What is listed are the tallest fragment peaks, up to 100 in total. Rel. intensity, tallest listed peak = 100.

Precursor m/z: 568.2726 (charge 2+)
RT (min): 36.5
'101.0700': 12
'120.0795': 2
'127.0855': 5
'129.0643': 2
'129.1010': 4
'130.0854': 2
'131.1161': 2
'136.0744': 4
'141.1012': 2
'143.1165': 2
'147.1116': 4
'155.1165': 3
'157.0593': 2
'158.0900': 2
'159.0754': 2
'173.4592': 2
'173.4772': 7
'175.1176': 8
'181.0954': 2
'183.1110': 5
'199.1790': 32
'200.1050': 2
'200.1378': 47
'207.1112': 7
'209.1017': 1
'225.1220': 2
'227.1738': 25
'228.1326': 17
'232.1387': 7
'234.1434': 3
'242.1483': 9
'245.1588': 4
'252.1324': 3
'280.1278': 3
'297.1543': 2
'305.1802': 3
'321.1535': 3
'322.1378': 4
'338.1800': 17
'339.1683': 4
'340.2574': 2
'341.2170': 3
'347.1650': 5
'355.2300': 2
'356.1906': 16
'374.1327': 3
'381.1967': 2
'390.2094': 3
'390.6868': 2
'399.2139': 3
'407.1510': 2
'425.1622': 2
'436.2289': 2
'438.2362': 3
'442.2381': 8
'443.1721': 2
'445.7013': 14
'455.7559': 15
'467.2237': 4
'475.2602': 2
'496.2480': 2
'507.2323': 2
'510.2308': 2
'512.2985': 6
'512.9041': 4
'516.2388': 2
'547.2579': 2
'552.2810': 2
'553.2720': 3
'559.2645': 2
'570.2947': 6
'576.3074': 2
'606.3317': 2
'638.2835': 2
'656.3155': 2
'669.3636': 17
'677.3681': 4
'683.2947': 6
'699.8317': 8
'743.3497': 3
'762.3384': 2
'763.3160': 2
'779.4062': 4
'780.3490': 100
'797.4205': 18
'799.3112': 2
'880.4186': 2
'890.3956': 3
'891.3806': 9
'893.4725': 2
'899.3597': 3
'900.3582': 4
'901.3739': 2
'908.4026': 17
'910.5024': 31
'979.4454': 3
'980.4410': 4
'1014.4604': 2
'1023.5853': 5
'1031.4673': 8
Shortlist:
  NLQPDTEYR (0.99)
PTMs: none | Formula: C48H74N14O18 | Mass error: +0.1 ppm | Bond coverage: 6 of 8 | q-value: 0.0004 | Precursor neutral mass: 1134.531 Da
Peak annotations: 101.0700 is imm Q, 136.0744 is imm Y, 158.0900 is y1-NH3+, 175.1176 is y1+, 200.1378 is a2+, 228.1326 is b2+, 242.1483 is internal LQ, 321.1535 is y2-NH3+, 338.1800 is y2+, 356.1906 is b3+, 443.1721 is internal PDTE, 445.7013 is y7-H2O++, 467.2237 is y3+, 559.2645 is precursor-H2O++, 683.2947 is y5+, 762.3384 is y6-H2O+, 763.3160 is y6-NH3+, 780.3490 is y6+, 890.3956 is y7-H2O+, 891.3806 is y7-NH3+, 908.4026 is y7+

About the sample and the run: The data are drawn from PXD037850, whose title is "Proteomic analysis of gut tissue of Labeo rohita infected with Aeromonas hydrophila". Sample: Labeo rohita. Sample conditions: material: intestine tissue; treatment: vehicle (PBS injection); time: 48 hours post infection. For digestion, trypsin was used. Spectra were recorded on Orbitrap Fusion using HCD fragmentation.